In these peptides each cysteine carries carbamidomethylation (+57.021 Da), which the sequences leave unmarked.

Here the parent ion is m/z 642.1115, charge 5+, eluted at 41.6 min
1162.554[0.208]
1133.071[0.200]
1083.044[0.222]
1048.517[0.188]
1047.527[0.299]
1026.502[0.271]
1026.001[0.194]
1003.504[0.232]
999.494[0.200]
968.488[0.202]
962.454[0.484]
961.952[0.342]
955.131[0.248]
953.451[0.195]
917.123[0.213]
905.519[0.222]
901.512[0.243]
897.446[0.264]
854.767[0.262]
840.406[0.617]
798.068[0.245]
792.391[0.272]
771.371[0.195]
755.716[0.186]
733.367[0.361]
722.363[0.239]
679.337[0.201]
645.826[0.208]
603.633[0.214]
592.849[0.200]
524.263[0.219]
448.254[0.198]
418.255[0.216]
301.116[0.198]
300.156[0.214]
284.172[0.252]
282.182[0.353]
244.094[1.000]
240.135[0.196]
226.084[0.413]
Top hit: NETGGGEGIEVLKNEPYEKDGEKGQYTHK
Conf.: 0.90
Modifications: none
Molecular formula: C137H212N38O51
Calculated mass: 3205.5164 Da
Error: +1.5 ppm
From protein: Phosphatidylinositol transfer protein beta isoform (PITPNB, P48739)
Organism: Homo sapiens
Neutral mass: 3205.521 Da
Order taken from the database: N1-E2, T3-E7, G8-I9, E10-L12, N14-E15, P16-E18, G21-K23, G24-T27, H28-K29
What each peak is: {"226.084": "b2-H2O", "244.094": "b2", "284.172": "y2", "300.156": "internal-EGI", "301.116": "internal-GGGE", "524.263": "y9^2", "645.826": "y11^2", "733.367": "y6", "798.068": "y20^3", "840.406": "y14^2", "854.767": "y22^3", "961.952": "y16^2", "962.454": "y16^2 M+1", "1026.001": "y17^2", "1026.502": "y17^2 M+1", "1047.527": "y9", "1162.554": "y10"}

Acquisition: Taxon: Homo sapiens. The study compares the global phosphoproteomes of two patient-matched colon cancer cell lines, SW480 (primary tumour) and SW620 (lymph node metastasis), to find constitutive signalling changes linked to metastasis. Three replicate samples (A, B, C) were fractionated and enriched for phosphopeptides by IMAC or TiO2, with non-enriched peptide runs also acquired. Experimental condition: material: cultured colon cancer cells; method: Q Exactive LC-MS/MS. The proteins had been digested by trypsin. Fragmentation type: HCD.